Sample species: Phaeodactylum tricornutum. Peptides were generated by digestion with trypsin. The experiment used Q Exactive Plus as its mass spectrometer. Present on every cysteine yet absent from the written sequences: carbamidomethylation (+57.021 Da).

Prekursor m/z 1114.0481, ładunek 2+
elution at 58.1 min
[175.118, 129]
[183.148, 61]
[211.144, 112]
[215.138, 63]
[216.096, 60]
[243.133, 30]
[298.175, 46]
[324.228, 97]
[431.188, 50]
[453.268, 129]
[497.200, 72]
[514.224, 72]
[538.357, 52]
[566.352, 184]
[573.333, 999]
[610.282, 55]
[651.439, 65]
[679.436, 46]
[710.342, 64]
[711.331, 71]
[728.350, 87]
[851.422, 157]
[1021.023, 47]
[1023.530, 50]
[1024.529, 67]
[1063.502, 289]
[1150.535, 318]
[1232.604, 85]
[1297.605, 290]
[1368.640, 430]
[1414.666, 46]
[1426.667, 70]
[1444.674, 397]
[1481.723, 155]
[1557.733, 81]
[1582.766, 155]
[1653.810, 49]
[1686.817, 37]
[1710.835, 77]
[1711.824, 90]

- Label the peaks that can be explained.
  573.33: y5; 1368.64: y12; 1150.54: y10; 1297.61: y11; 1063.50: y9; 851.42: y7; 1481.72: y13; 1582.77: y14; 175.12: y1; 1711.82: y16 isotope; 728.35: b8-H2O; 1710.84: y16; 215.14: b2; 216.10: int TN; 1653.81: y15; 298.18: b3-H2O

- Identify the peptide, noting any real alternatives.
  ITTNSGATIAFSPDYDPTSLR
Confidence: 99%
Competing matches: none

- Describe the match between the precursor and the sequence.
  The mass error is +0.5 ppm, as the calculated m/z is 1114.0475.